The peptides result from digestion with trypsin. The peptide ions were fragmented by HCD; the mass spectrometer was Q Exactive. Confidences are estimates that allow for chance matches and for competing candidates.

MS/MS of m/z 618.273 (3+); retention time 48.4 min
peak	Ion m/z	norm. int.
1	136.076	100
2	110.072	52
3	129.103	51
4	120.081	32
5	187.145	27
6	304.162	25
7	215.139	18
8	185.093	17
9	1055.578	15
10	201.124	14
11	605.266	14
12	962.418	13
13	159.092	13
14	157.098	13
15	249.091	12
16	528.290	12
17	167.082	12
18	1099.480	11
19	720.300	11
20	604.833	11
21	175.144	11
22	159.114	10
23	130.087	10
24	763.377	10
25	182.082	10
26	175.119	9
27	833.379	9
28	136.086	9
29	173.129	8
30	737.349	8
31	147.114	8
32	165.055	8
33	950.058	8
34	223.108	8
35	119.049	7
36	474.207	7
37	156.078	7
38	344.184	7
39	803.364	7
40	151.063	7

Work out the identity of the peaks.
imm H = 110.072, imm F = 120.081, imm W = 159.092, y1 = 175.119, b2-CH4SO = 185.093, b2 = 249.091, y2 = 304.162, y4 = 605.266, y5 = 720.300, y11++ = 737.349, y6 = 833.379, y7 = 962.418, y8 = 1099.480

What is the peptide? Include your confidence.
TM[+15.9949]MFNIHELDWDER
How sure: 95%
Alternatives: none

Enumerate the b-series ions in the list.
b2.

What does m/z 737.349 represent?
m/z: 737.349 | Ion: y11++ | Description: the last 11 residues (FNIHELDWDER), charge 2+

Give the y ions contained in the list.
y1, y2, y4, y5, y6, y7, y8 and y11.